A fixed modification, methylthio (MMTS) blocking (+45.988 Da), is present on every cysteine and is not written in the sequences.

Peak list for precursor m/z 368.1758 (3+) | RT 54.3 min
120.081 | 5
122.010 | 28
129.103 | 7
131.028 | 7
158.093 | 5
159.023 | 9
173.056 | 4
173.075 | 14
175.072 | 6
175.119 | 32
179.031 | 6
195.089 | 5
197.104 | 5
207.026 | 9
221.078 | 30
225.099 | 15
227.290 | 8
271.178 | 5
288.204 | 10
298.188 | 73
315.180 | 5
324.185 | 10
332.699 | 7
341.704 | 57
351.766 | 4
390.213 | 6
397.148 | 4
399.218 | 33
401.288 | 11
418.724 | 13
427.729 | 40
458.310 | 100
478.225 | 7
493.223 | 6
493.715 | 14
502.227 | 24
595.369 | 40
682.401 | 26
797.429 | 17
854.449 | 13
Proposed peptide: VCGN[Deamidated]SHGLIR
Probability correct: 0.99
Not ruled out: none
PTMs: deamidation on N4; Intensity explained: 85%; Order not shown by the fragments: none
Matched peaks: 158.093 = y1-NH3, 173.056 = internal GN[Deamidated], 175.119 = y1, 179.031 = internal CG-CO, 195.089 = internal HG, 197.104 = internal SH-CO, 207.026 = internal CG, 221.078 = a2, 225.099 = internal SH, 271.178 = y2-NH3, 288.204 = y2, 298.188 = y5^2, 332.699 = y6-H2O^2, 341.704 = y6^2, 390.213 = y7-H2O^2, 397.148 = internal GN[Deamidated]SH, 399.218 = y7^2, 401.288 = y3, 418.724 = y8-H2O^2, 427.729 = y8^2, 458.310 = y4, 493.223 = y9-H2O^2, 493.715 = y9-NH3^2, 502.227 = y9^2, 595.369 = y5, 682.401 = y6, 797.429 = y7, 854.449 = y8

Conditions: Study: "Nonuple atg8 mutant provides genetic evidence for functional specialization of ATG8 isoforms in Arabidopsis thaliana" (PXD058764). Species sampled: Arabidopsis thaliana. Sample conditions: strain: Col-0; material: seedlings, 7-day-old; extract: streptavidin pull-down of biotinylated proteins, on-bead trypsin digest. The protease here was trypsin. The fragmentation method was HCD, and the measurements were made on Orbitrap Exploris 480.